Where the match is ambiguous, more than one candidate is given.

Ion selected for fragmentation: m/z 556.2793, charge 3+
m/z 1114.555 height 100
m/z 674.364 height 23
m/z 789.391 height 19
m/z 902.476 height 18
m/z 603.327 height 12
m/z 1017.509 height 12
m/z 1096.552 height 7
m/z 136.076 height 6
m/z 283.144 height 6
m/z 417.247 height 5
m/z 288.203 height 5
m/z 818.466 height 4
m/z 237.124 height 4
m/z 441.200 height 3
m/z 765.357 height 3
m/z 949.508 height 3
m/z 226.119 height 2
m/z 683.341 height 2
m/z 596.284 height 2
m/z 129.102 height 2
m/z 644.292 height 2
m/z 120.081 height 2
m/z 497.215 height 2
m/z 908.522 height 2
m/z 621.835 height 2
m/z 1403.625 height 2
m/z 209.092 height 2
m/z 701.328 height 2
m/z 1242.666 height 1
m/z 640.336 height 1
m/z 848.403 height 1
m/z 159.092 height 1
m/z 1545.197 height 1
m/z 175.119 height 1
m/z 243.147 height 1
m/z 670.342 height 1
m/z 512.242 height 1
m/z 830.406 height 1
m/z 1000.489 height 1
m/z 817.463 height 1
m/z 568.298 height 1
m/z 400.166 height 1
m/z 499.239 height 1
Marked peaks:
175.119  y1 +R
288.203  y2 +L
417.247  y3 +E
603.327  y4 +W
674.364  y5 +A
789.391  y6 +D
902.476  y7 +I
1017.509  y8 +D
1114.555  y9 +P
621.835  y10++ +K
765.357  b6
1096.552  y9-H2O
670.342  y11-NH3++
283.144  a2
243.147  internal NK
441.200  internal PDID
120.081  F immonium
136.076  Y immonium
159.092  W immonium
Sequence: YFNKPDIDAWELR (firm)
Calculated mass: 1665.8151 Da; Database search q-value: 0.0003; Protein: Cytochrome c oxidase subunit 5A, mitochondrial (Cox5a, P12787); Protein positions: 55-67; Protein's organism: Mus musculus; Neutral mass: 1665.816 Da; Specificity: one end was not made by the enzyme

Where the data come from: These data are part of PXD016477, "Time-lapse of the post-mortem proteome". Material from Mus musculus was analysed. Conditions of this sample: strain: CBB6F1; material: mandible (dentary); genotype: wild type; treatment: post-mortem at 21 °C; time: 24 h post-mortem. Proteolytic enzyme: trypsin. The peptides were measured on Q Exactive.